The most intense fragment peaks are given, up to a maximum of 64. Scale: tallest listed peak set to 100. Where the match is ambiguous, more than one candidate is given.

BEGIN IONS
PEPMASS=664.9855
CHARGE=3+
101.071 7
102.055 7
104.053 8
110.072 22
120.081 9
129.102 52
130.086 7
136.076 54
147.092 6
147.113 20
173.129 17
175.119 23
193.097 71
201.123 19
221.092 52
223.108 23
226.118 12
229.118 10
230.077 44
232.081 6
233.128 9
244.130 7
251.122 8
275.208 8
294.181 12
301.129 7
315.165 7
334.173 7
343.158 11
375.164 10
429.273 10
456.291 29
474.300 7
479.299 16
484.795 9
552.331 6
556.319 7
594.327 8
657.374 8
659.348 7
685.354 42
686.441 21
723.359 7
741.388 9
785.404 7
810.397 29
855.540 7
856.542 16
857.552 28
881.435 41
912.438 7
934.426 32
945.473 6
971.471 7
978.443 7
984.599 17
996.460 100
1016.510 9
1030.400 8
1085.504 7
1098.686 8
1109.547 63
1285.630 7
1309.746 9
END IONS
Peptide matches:
1) RAAVSAEPYNPNENADFK	90%
Modifications: none
Theoretical neutral mass: 1991.9337 Da
Precursor error: +0.5 ppm
Intensity explained: 18%
Cleavages seen: 5 of 17
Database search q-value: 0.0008
Protein: cAMP-dependent protein kinase regulatory subunit (NEMVEDRAFT_v1g234931, A7S513)
Protein's organism: Nematostella vectensis
Neutral mass: 1991.935 Da
Order not fixed by the main ion series: R1-A6, E7-Y9, P11-D16
Peak identities: [(102.06, "imm. E"), (120.08, "imm. F"), (129.10, "y1-H2O"), (130.09, "y1-NH3"), (136.08, "imm. Y"), (147.11, "y1"), (294.18, "y2"), (556.32, "b6"), (934.43, "y8"), (945.47, "b9")]

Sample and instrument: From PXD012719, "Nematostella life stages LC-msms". Organism: Nematostella vectensis. Digestion was done with trypsin. What were the spectra measured on? Q Exactive. Note that fragments of known charge are reported as if singly charged.